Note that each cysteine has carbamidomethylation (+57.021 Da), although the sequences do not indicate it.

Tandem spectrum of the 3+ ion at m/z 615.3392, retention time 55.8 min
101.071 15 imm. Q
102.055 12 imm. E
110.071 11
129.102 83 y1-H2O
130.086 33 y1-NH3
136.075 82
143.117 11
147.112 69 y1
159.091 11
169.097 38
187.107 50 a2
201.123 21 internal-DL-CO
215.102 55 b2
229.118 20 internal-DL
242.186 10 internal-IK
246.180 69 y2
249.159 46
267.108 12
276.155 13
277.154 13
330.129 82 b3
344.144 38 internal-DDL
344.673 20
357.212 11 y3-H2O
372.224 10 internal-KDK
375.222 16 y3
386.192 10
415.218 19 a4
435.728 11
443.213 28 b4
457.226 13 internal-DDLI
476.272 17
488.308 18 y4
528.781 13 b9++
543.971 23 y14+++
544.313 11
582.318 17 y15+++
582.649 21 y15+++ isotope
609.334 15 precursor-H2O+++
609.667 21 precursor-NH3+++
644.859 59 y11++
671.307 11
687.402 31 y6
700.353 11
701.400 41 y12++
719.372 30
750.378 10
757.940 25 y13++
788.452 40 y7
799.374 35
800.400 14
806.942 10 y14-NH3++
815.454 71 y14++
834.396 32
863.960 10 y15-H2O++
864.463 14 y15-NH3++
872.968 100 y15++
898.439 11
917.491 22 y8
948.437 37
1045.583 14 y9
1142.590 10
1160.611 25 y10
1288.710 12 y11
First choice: VDDLIKDKETAQLEVK
Certainty: very high, 99%
Monoisotopic mass: 1842.9939 Da
Mass error: +1.0 ppm
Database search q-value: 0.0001
Source protein: Clathrin heavy chain (AXG93_2402s1260, A0A176VTJ1)
Protein positions: 1624-1639
Species: Marchantia polymorpha
Neutral mass: 1842.996 Da

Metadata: Source organism: Marchantia polymorpha. Experimental condition: run type: fraction series; material: thallus with rhizoids; pooled conditions: Tak-1, Tak-2, Mpfer-1, Mpmri-1; extract: strong cation exchange fractionation; fraction: SCX fraction 7. Enzymatic digestion was performed using trypsin. Setup: Q Exactive Plus, HCD.